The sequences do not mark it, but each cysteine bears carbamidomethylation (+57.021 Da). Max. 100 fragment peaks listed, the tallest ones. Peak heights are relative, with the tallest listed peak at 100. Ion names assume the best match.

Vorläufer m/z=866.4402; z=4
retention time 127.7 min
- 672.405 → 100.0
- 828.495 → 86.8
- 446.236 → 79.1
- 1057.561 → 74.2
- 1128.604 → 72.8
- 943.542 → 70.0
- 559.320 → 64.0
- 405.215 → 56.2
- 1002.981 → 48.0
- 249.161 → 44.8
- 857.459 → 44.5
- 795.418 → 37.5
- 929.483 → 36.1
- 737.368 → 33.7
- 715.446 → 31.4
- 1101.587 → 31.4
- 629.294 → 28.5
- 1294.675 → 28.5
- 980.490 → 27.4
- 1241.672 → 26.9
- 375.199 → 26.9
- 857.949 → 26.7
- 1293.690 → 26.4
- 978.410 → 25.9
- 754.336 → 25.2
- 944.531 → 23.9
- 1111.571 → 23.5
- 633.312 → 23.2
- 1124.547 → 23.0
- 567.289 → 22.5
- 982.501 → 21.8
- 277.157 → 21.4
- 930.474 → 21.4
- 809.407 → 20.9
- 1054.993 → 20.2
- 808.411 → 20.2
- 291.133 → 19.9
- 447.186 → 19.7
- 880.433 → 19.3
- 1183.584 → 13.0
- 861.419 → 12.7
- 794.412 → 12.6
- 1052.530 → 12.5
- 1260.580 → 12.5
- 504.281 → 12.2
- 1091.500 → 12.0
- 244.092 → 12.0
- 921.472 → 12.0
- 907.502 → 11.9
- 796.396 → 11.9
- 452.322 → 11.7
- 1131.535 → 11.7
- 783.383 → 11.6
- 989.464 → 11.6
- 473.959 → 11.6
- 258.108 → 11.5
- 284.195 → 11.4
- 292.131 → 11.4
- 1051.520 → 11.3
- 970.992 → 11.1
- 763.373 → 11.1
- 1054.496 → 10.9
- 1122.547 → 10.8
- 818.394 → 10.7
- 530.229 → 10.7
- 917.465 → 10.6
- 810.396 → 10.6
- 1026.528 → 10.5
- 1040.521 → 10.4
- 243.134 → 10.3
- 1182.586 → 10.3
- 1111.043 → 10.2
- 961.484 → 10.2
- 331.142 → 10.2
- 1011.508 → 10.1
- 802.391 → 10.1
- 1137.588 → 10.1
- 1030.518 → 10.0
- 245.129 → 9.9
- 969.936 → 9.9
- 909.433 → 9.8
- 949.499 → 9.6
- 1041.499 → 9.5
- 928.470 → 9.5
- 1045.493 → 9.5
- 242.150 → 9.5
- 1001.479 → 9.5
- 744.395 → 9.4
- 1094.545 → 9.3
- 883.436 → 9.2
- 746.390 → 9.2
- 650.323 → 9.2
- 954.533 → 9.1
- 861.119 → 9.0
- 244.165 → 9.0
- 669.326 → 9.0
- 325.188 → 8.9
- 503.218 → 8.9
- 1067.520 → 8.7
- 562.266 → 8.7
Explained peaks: {"y3+ +AER": 375.199, "y4+ +A": 446.236, "y5+ +L": 559.320, "y6+ +L": 672.405, "y8+ +GV": 828.495, "y10+ +ND": 1057.561, "y11+ +A": 1128.604, "y12+ +L": 1241.672, "b2+ +LY": 277.157, "b3+ +Q": 405.215, "b4+ +V": 504.281, "b5+ +E": 633.312, "b6+ +Y": 796.396, "b17++": 969.936, "b19++ +LG": 1054.993, "b23++": 1260.580, "y10-NH3+": 1040.521, "y11-NH3+": 1111.571, "a2+": 249.161, "AIG internal": 242.150, "AGT[Formyl] internal": 258.108, "LGI internal": 284.195, "CLG internal": 331.142}
Putative peptide: LYQVEYAM[Oxidation]EAIGHAGT[Formyl]CLGILANDGVLLAAER
Probability: 75%

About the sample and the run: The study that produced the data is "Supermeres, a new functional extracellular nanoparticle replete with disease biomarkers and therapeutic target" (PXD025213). Sample species: Homo sapiens. The peptides result from digestion with trypsin. Fragmentation was carried out by HCD, with Q Exactive Plus as the instrument.